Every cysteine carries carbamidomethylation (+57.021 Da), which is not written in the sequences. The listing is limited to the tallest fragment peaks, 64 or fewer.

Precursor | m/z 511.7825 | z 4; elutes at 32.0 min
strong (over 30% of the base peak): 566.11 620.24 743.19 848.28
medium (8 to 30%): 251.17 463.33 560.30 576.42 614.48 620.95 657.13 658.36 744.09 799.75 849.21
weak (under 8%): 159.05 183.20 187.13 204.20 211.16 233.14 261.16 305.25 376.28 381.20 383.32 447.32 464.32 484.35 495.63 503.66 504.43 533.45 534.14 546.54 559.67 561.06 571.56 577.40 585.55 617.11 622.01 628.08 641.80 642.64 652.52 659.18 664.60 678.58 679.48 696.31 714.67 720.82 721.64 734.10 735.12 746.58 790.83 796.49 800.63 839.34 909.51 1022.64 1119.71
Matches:
- ADYPIGDKRPELILSATGK - almost certain, 99%
PTMs: none | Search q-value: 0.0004 | Observed mass: 2043.101 Da
Ions assigned:
mz,ion
159.05,a2
204.20,y2
305.25,y3
376.28,y4
447.32,b4
463.33,y5
464.32,y5 M+1
560.30,b5
566.11,y16^3
576.42,y6
577.40,y6 M+1
620.24,y17^3
657.13,y12^2
678.58,b12^2
714.67,y13^2
735.12,b13^2
743.19,y14^2
799.75,y15^2
848.28,y16^2

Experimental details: The sample: organism: enrichment culture (Acetobacterium wieringae and Comamonas sp.); material: cells; medium: H2/bicarbonate minimal medium; treatment: isoprene; time: 10 days. The peptides result from digestion with trypsin. Tandem mass spectra were obtained on Orbitrap Fusion Lumos by means of HCD fragmentation. Fragment masses are of low resolution, good to about 0.5 m/z.